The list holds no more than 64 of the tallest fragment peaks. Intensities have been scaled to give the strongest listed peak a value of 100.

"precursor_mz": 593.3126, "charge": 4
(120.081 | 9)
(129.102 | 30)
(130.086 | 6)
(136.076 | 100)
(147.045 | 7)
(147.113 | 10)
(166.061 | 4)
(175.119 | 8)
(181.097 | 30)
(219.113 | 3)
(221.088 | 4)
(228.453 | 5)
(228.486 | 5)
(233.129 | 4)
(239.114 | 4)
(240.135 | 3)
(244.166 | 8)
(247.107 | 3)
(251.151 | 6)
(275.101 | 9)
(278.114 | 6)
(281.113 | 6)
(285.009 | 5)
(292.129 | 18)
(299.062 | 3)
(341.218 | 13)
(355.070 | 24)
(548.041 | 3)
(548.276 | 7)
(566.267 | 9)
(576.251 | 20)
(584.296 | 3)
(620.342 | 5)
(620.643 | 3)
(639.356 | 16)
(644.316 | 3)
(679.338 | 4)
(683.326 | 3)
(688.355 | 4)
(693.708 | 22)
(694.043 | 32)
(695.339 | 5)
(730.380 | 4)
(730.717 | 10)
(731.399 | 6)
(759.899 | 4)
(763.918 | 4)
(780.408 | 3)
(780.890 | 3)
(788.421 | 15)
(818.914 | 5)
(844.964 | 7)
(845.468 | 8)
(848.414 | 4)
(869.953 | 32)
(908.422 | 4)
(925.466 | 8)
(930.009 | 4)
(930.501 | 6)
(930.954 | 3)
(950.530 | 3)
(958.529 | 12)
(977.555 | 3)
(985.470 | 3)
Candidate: YQYGGLNSGRPVTPPRTANPPK, fairly confident
PTMs: none
Formula: C105H164N32O31
Matched intensity: 50%
Organism: Homo sapiens
Order taken from the database: Y1-Q2, G5-L6, N7-T13, P14-N19
Interpreted peaks:
129.102  y1-H2O
130.086  y1-NH3
136.076  immonium Y
147.113  y1
244.166  y2
275.101  b2-NH3
278.114  int YGG
292.129  b2
341.218  y3
620.342  y18(3+)
639.356  y19(3+)
693.708  y20(3+)
694.043  y20(3+) M+1
844.964  y16(2+)
845.468  y16(2+) M+1
930.009  y18(2+)
958.529  y19(2+)
977.555  y9

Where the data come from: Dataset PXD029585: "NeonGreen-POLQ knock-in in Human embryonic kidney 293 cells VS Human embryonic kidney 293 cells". The sample was obtained from Homo sapiens. Sample details: strain: HEK-293T; material: nuclear extract; extract: mNeonGreen-Trap immunoprecipitation. Digest: trypsin. Measured on Orbitrap Exploris 480 (HCD).